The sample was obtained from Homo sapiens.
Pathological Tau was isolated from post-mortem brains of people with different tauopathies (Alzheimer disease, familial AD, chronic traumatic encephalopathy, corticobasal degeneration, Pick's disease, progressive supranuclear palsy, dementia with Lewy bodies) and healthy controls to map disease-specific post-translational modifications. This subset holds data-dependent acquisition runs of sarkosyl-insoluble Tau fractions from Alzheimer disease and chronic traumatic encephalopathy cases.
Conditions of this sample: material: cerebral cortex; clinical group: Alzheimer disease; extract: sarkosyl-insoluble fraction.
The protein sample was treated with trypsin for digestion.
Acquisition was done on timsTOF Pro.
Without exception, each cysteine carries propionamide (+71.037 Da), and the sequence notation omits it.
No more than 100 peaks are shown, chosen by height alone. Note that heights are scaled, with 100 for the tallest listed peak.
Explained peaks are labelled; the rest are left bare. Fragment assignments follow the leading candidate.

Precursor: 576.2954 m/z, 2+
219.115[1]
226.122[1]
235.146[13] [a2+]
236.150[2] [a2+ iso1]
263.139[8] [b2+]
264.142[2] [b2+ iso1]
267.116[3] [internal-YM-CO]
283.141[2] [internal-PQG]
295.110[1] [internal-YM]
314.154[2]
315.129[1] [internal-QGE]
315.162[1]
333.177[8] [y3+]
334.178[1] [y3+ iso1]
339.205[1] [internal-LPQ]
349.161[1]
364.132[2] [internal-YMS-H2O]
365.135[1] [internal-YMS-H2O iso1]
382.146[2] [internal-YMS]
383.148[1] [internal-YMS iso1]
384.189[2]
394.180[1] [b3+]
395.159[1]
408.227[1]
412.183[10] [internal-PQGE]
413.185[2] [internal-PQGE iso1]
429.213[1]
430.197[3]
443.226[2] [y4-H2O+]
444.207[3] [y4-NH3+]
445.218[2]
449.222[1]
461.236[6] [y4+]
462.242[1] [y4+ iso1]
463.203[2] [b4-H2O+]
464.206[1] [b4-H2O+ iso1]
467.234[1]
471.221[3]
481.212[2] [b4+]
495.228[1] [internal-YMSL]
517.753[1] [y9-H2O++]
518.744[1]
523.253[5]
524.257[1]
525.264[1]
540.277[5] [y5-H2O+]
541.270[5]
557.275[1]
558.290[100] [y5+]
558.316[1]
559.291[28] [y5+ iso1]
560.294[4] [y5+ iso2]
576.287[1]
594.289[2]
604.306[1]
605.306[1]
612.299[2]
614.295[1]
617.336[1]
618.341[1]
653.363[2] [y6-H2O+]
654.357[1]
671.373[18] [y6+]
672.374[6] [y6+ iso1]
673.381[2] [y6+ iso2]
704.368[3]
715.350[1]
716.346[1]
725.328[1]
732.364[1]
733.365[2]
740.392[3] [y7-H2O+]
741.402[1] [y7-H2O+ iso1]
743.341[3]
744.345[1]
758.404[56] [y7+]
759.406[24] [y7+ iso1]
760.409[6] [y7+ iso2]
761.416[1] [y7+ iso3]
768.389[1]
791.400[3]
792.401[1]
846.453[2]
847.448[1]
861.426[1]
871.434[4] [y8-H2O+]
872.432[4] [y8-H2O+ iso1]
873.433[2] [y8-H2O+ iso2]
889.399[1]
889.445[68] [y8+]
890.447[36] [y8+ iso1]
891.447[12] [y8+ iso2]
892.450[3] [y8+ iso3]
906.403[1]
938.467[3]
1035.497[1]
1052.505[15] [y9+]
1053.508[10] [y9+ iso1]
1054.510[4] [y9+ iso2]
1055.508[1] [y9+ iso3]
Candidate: VYMSLPQGEK, probability 0.99
Precursor mass error: +6.1 ppm
Neutral mass: 1150.576 Da